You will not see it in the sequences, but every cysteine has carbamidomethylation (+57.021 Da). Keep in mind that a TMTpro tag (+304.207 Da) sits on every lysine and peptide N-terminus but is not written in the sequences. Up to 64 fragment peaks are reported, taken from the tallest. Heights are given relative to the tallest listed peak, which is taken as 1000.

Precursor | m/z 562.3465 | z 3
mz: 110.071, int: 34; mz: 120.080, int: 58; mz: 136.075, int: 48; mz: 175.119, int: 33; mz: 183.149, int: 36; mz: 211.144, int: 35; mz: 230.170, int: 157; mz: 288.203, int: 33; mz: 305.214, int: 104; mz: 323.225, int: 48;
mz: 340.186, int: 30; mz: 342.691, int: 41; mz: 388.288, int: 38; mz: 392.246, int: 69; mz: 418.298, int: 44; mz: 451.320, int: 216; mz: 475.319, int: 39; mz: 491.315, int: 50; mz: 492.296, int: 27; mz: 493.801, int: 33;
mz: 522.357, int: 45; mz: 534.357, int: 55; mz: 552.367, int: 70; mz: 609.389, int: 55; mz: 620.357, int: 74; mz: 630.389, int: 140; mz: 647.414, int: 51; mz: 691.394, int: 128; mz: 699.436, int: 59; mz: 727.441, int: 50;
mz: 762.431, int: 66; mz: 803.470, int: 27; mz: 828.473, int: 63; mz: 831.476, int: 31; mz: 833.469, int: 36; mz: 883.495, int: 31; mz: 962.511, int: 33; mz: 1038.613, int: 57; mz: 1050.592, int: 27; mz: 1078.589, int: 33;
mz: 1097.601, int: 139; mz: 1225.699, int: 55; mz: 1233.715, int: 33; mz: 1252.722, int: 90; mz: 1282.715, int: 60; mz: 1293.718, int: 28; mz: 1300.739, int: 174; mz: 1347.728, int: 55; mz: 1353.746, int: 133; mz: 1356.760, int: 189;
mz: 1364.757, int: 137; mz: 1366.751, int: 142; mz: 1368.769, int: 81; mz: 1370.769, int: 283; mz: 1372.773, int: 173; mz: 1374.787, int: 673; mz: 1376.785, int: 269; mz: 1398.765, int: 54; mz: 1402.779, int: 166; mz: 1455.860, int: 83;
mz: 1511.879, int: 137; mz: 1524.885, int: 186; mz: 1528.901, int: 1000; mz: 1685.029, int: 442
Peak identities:
mz,ion
1685.029,parent
451.320,y1
630.389,b3-NH3
305.214,tag ion
552.367,y2
392.246,b1
828.473,y4
699.436,y3
120.080,F immonium
1038.613,y6
534.357,y2-H2O
647.414,b3
491.315,b2
727.441,b4-NH3
493.801,b6++
Best hit: SVRPLEFTK 0.90
Modifications: only the fixed ones; Elemental formula: C65[13C]14H131N15[15N]4O20; Monoisotopic mass: 1684.0169 Da; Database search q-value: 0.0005; From protein: Matrilin-3 (Matn3, O35701); Precursor neutral mass: 1684.018 Da; Order not shown by the fragments: P4-L5

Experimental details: Species sampled: Mus musculus. Conditions of this sample: material: chondrocytes; extract: total protein (unenriched); fraction: 03. Proteins were subjected to digestion with trypsin. The data come from Orbitrap Fusion Lumos.